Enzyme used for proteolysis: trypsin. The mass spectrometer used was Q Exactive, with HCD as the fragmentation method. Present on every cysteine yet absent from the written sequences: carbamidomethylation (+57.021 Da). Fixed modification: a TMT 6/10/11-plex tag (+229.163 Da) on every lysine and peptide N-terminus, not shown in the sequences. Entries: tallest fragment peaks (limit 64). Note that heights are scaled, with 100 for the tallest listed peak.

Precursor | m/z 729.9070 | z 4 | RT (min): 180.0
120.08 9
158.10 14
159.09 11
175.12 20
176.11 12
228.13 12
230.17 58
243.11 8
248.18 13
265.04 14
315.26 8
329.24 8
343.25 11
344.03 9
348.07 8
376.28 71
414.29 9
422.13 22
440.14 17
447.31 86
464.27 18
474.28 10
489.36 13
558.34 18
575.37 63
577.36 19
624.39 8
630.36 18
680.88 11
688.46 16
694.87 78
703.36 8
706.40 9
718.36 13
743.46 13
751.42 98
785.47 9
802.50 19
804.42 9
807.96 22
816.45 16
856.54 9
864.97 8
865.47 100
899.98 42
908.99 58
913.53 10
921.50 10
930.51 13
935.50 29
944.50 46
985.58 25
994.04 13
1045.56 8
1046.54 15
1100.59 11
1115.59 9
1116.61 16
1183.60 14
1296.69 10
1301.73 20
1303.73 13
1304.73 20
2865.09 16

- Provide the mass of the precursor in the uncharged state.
  2915.599 Da, found by subtracting 1.00728 from the m/z and multiplying the difference by 4.

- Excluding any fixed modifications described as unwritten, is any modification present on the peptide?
  No, nothing to report.

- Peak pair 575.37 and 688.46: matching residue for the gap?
  A gap of 113.09 fits leucine or isoleucine (L/I), residue mass 113.08.

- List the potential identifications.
  - VNVTLRESMELLDSAVQNLQAK	0.90

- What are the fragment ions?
  376.28 → y(1)
447.31 → y(2)
575.37 → y(3)
688.46 → y(4)
802.50 → y(5)
329.24 → b(1)
694.87 → b(10)²⁺
751.42 → b(11)²⁺
807.96 → b(12)²⁺
865.47 → b(13)²⁺
908.99 → b(14)²⁺
944.50 → b(15)²⁺
994.04 → b(16)²⁺
558.34 → y(3)-NH3
785.47 → y(5)-NH3
913.53 → y(6)-NH3
899.98 → b(14)-H2O²⁺
935.50 → b(15)-H2O²⁺
228.13 → internal-VQ
243.11 → internal-QN
230.17 → cleaved tag

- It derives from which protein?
  Cytochrome P450 1B1 (CYP1B1, Q16678), residues 518 to 539.

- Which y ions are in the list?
  y1, y2, y3, y4 and y5.

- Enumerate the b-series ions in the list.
  b1, b10, b11, b12, b13, b14, b15 and b16.

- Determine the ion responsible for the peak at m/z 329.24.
  m/z 329.24, ion b(1), the first residue (V), charge 1+.